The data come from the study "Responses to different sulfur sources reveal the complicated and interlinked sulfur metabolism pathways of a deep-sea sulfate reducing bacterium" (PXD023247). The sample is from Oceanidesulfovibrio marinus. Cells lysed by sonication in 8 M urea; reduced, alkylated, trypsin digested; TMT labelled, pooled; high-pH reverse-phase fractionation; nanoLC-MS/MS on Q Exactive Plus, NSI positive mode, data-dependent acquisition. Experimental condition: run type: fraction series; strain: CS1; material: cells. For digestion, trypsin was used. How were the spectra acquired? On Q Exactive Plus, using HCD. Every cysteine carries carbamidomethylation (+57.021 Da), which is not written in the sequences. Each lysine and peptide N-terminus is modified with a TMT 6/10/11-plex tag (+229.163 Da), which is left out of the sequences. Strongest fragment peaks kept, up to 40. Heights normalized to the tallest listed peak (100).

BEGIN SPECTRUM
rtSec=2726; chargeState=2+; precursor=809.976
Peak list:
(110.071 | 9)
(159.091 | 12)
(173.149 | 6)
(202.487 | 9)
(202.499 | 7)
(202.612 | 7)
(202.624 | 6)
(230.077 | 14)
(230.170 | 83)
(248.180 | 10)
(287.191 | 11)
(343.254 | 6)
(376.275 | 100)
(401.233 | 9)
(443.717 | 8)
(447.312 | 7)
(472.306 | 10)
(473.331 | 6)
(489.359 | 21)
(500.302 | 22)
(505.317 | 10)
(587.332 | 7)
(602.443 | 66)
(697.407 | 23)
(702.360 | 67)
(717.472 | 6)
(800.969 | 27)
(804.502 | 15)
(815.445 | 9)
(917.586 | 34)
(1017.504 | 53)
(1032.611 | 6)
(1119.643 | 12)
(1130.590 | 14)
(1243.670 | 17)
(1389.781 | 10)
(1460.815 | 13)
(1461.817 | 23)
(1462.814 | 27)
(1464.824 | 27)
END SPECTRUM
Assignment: GGGVSDISDLLK, very strong
Modified residues: only the fixed ones | Chemical formula: C65[13C]8H125N15[15N]2O23 | Theoretical neutral mass: 1617.9343 Da | Explained intensity: 71% | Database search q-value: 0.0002 | Taxon: Oceanidesulfovibrio marinus
Assignments: 376.275 (y1+), 489.359 (y2+), 602.443 (y3+), 717.472 (y4+), 804.502 (y5+), 917.586 (y6+), 1032.611 (y7+), 1119.643 (y8+), 287.191 (b1+), 401.233 (b3+), 500.302 (b4+), 587.332 (b5+), 702.360 (b6+), 815.445 (b7+), 1017.504 (b9+), 1130.590 (b10+), 1243.670 (b11+), 472.306 (a4+), 800.969 (parent-H2O++), 230.170 (whole tag)